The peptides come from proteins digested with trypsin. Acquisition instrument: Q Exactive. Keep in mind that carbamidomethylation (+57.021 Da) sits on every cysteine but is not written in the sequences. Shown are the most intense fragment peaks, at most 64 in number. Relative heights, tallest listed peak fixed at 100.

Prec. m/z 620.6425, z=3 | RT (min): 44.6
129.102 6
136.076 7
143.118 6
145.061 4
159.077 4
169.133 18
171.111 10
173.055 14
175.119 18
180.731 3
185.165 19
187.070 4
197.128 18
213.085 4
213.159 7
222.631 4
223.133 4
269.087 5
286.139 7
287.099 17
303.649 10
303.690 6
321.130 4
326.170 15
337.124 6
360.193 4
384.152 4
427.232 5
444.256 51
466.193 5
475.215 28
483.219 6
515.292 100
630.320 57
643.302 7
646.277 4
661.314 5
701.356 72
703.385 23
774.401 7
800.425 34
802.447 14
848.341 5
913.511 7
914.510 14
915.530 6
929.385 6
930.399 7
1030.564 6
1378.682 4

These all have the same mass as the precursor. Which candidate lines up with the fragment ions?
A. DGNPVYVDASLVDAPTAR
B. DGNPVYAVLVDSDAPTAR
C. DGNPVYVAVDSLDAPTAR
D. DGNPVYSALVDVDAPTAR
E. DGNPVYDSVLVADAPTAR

E, which is DGNPVYDSVLVADAPTAR.

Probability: 99%
Peak assignments: immonium Y 136.076, int VA-CO 143.118, a2 145.061, int AD-CO 159.077, int PV-CO 169.133, int VA 171.111, b2 173.055, y1 175.119, int VL-CO 185.165, int AD 187.070, int PV 197.128, int VL 213.159, y4++ 222.631, b3-H2O 269.087, int VAD 286.139, b3 287.099, int PVY 360.193, b4 384.152, y4-NH3 427.232, y4 444.256, b5-NH3 466.193, int PVYD 475.215, b5 483.219, y5 515.292, y6 630.320, b6 646.277, int PVYDSV 661.314, y7 701.356, y8 800.425, b8 848.341, y9 913.511